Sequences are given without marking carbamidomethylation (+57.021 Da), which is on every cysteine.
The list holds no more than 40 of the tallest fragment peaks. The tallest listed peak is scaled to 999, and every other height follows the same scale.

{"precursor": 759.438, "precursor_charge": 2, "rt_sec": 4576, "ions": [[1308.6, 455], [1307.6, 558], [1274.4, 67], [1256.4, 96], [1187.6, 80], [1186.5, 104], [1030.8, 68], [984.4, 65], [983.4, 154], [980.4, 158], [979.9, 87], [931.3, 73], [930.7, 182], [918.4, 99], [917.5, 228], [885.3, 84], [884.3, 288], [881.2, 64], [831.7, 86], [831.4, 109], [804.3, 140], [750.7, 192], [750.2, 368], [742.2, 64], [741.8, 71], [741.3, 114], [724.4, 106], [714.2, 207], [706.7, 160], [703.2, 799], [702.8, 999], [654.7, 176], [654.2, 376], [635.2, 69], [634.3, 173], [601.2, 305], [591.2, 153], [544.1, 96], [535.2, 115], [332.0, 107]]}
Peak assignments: 332.0 -> y4, 544.1 -> y6 +PN(+0.98), 601.2 -> y7 +G, 714.2 -> y8 +I, 884.3 -> y10 +GI, 983.4 -> y11 +V, 1307.6 -> y15, 654.2 -> y15++, 702.8 -> y16++ +P, 535.2 -> b6, 634.3 -> b7 +V, 804.3 -> b9 +GI, 917.5 -> b10 +I, 1186.5 -> b13 +GPN(+0.98), 750.2 -> precursor-H2O++, 635.2 -> b7 isotope, 885.3 -> y10 isotope, 918.4 -> b10 isotope, 984.4 -> y11 isotope, 1187.6 -> b13 isotope, 1308.6 -> y15 isotope
Proposed peptides:
#1 LPPGGIVGIIGPN(+0.98)GAGK (secure, 98%)
Theoretical neutral mass: 1516.8613 Da
Bond coverage: 8 of 16
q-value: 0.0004
Measured neutral mass: 1516.861 Da
Order not fixed by the main ion series: P3-I6, G8-I9, P12-N13, G14-K17

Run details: Taxon: Rhizobium cf. leguminosarum. Sample conditions: material: whole cell lysate; treatment: sulfoquinovose. Proteolysis: trypsin. For these measurements the instrument was LTQ Orbitrap Elite and fragmentation was done by CID. Low-resolution MS/MS; allow 0.5 m/z on fragment masses.